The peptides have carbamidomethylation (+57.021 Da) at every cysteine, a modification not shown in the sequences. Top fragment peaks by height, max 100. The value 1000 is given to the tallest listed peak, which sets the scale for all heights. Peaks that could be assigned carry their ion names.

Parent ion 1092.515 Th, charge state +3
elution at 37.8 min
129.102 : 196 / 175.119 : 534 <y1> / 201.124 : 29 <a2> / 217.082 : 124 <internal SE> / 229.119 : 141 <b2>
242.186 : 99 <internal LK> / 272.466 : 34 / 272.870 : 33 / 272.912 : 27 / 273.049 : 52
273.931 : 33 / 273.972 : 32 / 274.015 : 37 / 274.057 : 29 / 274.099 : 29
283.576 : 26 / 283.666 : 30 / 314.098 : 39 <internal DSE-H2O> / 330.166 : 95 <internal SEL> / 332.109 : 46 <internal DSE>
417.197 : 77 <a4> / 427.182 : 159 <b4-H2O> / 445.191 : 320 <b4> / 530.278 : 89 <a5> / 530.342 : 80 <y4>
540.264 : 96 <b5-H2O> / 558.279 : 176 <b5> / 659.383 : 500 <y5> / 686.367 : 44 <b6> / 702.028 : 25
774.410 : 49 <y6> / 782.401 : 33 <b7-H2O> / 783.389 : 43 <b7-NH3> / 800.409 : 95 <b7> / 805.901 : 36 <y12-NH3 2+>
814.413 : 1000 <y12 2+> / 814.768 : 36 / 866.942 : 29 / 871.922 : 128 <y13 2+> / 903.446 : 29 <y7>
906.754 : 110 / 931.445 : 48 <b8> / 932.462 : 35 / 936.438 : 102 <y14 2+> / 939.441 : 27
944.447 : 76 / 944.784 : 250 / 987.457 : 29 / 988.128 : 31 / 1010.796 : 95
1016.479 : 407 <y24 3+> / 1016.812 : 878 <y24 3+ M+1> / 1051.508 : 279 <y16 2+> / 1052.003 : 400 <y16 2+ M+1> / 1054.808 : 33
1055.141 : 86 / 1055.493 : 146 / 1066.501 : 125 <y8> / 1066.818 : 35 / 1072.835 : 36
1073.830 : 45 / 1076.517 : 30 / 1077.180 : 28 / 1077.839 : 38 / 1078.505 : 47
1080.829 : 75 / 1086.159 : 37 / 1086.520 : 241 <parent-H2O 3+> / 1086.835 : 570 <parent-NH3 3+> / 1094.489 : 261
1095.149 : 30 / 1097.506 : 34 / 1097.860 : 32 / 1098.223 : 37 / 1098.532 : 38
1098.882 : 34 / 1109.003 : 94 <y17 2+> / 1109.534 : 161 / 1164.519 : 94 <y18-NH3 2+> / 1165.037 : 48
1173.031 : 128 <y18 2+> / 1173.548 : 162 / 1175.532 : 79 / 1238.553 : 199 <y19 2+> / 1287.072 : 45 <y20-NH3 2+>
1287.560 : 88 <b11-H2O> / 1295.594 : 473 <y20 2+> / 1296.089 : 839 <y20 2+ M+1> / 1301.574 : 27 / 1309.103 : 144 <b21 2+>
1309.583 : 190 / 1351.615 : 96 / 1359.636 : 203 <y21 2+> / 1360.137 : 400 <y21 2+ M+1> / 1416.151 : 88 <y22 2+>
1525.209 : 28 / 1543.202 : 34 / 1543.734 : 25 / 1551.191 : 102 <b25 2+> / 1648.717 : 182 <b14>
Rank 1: LDSELKNMQDMVEDYRNKYEDEINKR
Est. probability: 0.99
Elemental formula: C137H219N39O50S2
Monoisotopic mass: 3274.5234 Da
Share of listed intensity explained: 76%
Bonds covered: 17 of 25
Protein's organism: Homo sapiens
Precursor neutral mass: 3274.523 Da
Order not fixed by the main ion series: L1-D2, S3-E4, M11-V12, Y15-K18, I23-K25

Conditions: Source organism: Homo sapiens. Experimental condition: strain: HEK293; material: cells; extract: anti-FLAG immunoprecipitate; treatment: non-targeting siRNA. Peptides were generated by digestion with trypsin. Dissociation method: HCD.